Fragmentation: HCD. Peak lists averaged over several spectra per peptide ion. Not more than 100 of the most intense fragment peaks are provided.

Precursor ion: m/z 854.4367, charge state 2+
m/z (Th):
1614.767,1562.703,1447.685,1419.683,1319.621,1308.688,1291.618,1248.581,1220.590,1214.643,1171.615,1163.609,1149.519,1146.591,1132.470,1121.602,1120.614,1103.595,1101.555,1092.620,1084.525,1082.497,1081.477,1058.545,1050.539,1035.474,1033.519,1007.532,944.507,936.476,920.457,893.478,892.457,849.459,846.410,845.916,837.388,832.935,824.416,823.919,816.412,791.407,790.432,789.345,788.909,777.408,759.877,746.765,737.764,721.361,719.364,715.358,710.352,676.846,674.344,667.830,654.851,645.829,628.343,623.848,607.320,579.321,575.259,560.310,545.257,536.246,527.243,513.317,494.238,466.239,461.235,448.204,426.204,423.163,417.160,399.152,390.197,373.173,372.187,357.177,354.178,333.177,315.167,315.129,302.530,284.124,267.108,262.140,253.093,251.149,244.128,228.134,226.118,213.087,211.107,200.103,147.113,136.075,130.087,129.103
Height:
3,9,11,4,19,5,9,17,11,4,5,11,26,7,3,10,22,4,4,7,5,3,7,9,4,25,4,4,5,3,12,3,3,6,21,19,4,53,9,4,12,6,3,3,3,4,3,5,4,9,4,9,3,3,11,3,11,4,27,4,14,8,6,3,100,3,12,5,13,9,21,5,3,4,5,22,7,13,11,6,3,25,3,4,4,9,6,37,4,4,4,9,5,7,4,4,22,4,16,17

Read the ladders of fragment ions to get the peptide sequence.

Precursor m/z 854.4367 at 2+ works out to 1706.859 Da neutral mass.

Take water plus a proton (19.018) as the start and read the y series from the C-terminus:
y1 147.113: +128.095 = K
y2 262.140: +115.027 = D
y3 333.177: +71.037 = A
y4 448.204: +115.027 = D
y5 545.257: +97.053 = P
y7 715.358: +170.101 = a gap, perhaps A + V, or G + L/I
y8 816.412: +101.054 = T
y10 1101.555: +285.143 = a gap, perhaps E + R, or V + W
y11 1214.643: +113.088 = L/I
Interval from the last y ion to the full peptide (MH+): 493.22 = a gap (residues unknown)

b ladder, read from the N-terminal end, beginning with a proton (1.007):
b2 228.134: +227.127 = a gap, perhaps A + R, or L/I + N, or Q + V
b3 357.177: +129.043 = E
b4 494.238: +137.061 = H
b5 607.320: +113.082 = L/I
b6 721.361: +114.041 = N
b7 892.457: +171.096 = K(+43.01)
b9 1050.539: +158.082 = a gap, perhaps A + S, or G + T
b10 1163.609: +113.070 = L/I

From b 1050.539, y 715.358 and the neutral mass: 57.02 = G

Combined: (227.127 Da)EHLNK(carb)TGLPDADK. These steps give only the mass of each gap. I and L are not distinguished.

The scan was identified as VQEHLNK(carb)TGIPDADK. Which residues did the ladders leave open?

VQ weighs 227.127, for the gap of 227.127.
Calculated mass 1706.859 Da; observed 1706.859 Da.

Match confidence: high
Interpreted peaks: 147.113 y1 | 262.140 y2 | 333.177 y3 | 448.204 y4 | 545.257 y5 | 715.358 y7 | 816.412 y8 | 1101.555 y10 | 1214.643 y11 | 228.134 b2 | 357.177 b3 | 494.238 b4 | 607.320 b5 | 721.361 b6 | 892.457 b7 | 1050.539 b9 | 1163.609 b10 | 129.103 y1-18 | 130.087 y1-17 | 244.128 y2-18 | 315.167 y3-18 | 527.243 y5-18 | 1084.525 y10-17 | 667.830 y12-17^2+ | 211.107 b2-17 | 1033.519 b9-17 | 1146.591 b10-17 | 466.239 a4 | 579.321 a5 | 845.916 precursor-17^2+ | 284.124 int PDA | 399.152 int PDAD | 846.410 precursor-17^2+ iso1